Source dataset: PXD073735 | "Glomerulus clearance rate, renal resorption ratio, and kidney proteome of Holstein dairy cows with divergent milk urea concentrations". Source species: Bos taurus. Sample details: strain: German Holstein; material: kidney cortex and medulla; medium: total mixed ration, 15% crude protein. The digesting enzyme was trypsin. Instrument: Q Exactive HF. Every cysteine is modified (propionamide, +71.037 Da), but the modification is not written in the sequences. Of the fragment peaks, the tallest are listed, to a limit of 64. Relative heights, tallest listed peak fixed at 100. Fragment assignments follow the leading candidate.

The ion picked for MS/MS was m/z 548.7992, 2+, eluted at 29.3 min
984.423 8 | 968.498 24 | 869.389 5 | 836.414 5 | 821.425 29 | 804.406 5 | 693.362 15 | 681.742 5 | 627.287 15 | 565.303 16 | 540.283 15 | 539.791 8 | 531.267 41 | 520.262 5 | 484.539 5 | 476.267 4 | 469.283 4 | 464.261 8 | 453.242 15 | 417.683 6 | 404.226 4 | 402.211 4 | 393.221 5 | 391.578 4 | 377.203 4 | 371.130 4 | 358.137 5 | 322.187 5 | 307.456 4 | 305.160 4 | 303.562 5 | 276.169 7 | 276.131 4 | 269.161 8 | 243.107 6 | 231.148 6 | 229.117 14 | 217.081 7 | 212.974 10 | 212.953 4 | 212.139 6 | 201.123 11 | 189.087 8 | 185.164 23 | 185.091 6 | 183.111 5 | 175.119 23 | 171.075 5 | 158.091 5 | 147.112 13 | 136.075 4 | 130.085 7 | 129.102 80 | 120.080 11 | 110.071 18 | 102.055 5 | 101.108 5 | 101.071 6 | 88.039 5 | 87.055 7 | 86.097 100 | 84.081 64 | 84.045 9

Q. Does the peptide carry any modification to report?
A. Negative.

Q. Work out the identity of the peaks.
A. y1 +R at 175.12, y2 +F at 322.19, y3 +A at 393.22, y4 +A at 464.26, y5 +T at 565.30, y6 +Q at 693.36, y7 +Q at 821.43, y8 +F at 968.50, b2 +KF at 276.17, b3 +Q at 404.23, y1-NH3 at 158.09, y2-NH3 at 305.16, y7-NH3 at 804.41, y7-H2O²⁺ at 402.21, a1 at 101.11, precursor-H2O²⁺ at 539.79, precursor-NH3²⁺ at 540.28, immonium Q-NH3 at 84.05, immonium K-NH3 at 84.08, immonium Q at 101.07, immonium F at 120.08

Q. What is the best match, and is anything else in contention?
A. KFQQTAAFR
Posterior probability: 0.99

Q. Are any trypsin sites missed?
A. After K1; 1 in total.